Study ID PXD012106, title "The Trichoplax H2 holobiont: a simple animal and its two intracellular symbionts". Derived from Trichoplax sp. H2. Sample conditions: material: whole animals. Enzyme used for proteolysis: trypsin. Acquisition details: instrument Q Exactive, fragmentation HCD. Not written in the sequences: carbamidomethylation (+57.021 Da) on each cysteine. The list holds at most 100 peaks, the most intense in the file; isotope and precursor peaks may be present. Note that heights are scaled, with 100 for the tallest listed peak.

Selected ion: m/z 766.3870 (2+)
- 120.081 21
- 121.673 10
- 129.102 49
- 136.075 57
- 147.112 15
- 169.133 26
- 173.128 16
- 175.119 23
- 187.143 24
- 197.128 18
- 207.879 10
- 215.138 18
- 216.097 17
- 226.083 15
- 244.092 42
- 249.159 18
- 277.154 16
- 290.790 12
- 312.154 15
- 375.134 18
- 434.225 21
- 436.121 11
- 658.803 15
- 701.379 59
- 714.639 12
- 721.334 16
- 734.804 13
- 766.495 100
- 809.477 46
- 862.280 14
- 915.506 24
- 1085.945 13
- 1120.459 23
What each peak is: 129.10 = y1-H2O; 147.11 = y1; 216.10 = a2; 226.08 = b2-H2O; 244.09 = b2; 375.13 = b3; 434.23 = y4; 701.38 = y7; 915.51 = y9
Match: NEMEIITPAVEGTK (0.90)
Mods: none; Calculated mass: 1530.7600 Da; Error: -0.3 ppm; Share of listed intensity explained: 32%; Cleavages seen: 6 of 13; From protein: 3-beta hydroxysteroid dehydrogenase/isomerase domain-containing protein (TRIADDRAFT_19972, B3RM41); Neutral mass: 1530.759 Da